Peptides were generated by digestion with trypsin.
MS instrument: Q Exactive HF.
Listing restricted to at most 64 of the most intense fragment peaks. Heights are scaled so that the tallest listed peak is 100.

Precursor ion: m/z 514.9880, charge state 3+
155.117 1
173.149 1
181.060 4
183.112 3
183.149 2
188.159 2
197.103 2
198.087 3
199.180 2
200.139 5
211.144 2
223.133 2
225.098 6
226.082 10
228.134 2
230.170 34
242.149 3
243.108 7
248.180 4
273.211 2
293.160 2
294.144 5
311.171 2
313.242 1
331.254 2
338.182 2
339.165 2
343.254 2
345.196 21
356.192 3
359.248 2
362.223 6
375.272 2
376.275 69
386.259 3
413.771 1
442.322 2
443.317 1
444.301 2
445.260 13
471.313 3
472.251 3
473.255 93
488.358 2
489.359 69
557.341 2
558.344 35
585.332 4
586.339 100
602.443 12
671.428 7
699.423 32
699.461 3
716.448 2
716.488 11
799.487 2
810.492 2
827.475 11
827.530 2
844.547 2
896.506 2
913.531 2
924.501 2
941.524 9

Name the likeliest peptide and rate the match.
- [+229.1629]-DQLIQNLLK[+229.1629] - 99%

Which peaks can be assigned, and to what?
200.139 = internal-NL-CO, 228.134 = internal-NL, 230.170 = cleaved tag, 242.149 = internal-QL, 243.108 = internal-QN, 345.196 = b1, 356.192 = internal-IQN, 359.248 = y1-NH3, 376.275 = y1, 445.260 = a2, 473.255 = b2, 489.359 = y2, 558.344 = a3, 586.339 = b3, 602.443 = y3, 671.428 = a4, 699.423 = b4, 699.461 = y4-NH3, 716.488 = y4, 799.487 = a5, 827.475 = b5, 844.547 = y5, 913.531 = a6, 924.501 = b6-NH3, 941.524 = b6

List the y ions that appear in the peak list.
y1, y2, y3, y4 and y5.

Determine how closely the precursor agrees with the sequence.
m/z (calc) = 514.9922; error = -8.1 ppm.

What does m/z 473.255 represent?
Peak m/z 473.255 -> b2: the first 2 residues (DQ), charge 1+.

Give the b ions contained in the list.
b1, b2, b3, b4, b5 and b6.